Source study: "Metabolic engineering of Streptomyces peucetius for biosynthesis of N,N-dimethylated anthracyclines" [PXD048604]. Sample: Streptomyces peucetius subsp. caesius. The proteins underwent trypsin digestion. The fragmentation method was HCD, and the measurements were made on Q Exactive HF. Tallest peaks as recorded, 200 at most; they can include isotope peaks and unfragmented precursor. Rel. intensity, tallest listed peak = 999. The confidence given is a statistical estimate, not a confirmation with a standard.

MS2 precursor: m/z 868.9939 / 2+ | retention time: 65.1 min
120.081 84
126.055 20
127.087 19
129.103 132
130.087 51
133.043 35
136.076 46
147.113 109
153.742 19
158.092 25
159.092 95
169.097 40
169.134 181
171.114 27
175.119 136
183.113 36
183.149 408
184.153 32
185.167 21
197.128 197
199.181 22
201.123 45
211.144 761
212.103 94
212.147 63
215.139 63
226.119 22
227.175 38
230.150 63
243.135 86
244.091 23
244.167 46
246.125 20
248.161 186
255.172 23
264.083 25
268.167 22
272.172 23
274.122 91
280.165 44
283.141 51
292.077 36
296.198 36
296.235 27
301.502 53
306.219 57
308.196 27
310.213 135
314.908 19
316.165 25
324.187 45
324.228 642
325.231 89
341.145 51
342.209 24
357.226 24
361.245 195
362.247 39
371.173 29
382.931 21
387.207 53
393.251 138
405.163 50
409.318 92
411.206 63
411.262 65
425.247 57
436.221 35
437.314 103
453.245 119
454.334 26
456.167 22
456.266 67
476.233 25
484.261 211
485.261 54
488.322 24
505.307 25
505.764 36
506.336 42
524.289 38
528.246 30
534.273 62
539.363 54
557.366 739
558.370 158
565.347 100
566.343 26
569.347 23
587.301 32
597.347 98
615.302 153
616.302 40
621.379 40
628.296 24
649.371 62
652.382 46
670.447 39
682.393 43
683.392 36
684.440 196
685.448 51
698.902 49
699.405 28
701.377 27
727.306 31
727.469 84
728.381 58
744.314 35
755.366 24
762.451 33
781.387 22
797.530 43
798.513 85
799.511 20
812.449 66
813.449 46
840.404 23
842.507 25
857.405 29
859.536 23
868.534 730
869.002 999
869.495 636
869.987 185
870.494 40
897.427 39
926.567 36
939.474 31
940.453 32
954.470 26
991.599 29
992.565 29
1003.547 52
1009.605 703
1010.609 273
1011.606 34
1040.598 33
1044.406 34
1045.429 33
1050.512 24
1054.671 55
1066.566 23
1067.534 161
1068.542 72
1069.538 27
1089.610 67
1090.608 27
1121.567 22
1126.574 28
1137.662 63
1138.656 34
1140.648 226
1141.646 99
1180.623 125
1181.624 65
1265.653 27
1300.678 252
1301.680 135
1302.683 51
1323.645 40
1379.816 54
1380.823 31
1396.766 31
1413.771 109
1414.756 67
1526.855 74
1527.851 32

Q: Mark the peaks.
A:
ion	m/z
y1-H2O	129.103
y1-NH3	130.087
imm C(cam)	133.043
y1	147.113
int PV-CO	169.134
int GL	171.114
a2	183.149
a2 13C	184.153
int PV	197.128
int LL-CO	199.181
b2	211.144
int PN	212.103
b2 13C	212.147
int LT	215.139
int LL	227.175
y2-H2O	230.150
int LC[Carbamidomethyl]-CO	246.125
y2	248.161
int C[Carbamidomethyl]M-CO	264.083
int GLP	268.167
int LC[Carbamidomethyl]	274.122
int PNA	283.141
int C[Carbamidomethyl]M	292.077
a3	296.235
b3-H2O	306.219
int LPV	310.213
b3	324.228
b3 13C	325.231
y3	361.245
y3 13C	362.247
int LLC[Carbamidomethyl]	387.207
int LC[Carbamidomethyl]M	405.163
a4	409.318
int PVLT	411.262
b4	437.314
int PNAGL	453.245
int PLLC[Carbamidomethyl]	484.261
int PLLC[Carbamidomethyl] 13C	485.261
y10^2+	505.307
y5-H2O	539.363
y5	557.366
y5 13C	558.370
a5	569.347
b5	597.347
int PLLC[Carbamidomethyl]M	615.302
int PLLC[Carbamidomethyl]M 13C	616.302
y6	670.447
y7	727.469
b6	728.381
y8	798.513
y8 13C	799.511
y15^2+	812.449
b8	939.474
y10-H2O	991.599
y10-NH3	992.565
y10	1009.605
y10 13C	1010.609
y10 13C2	1011.606
b10-NH3	1050.512
b10	1067.534
b10 13C	1068.542
b10 13C2	1069.538
y11	1140.648
y11 13C	1141.646
b11	1180.623
b11 13C	1181.624
y12	1300.678
y12 13C	1301.680
y12 13C2	1302.683
y13	1413.771
y14	1526.855
y14 13C	1527.851

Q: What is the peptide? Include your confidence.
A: IPLLC[Carbamidomethyl]MPNAGLPVLTK
Chance of being right: 99%
Further peaks fit a co-eluting peptide: DGWQQEHYPVLDPNELPVSLLR, charge 3, m/z 869.11; its peaks: y1 175.119, y4 488.322, y6 684.440, y7 797.530, y8 926.567, y10 1137.662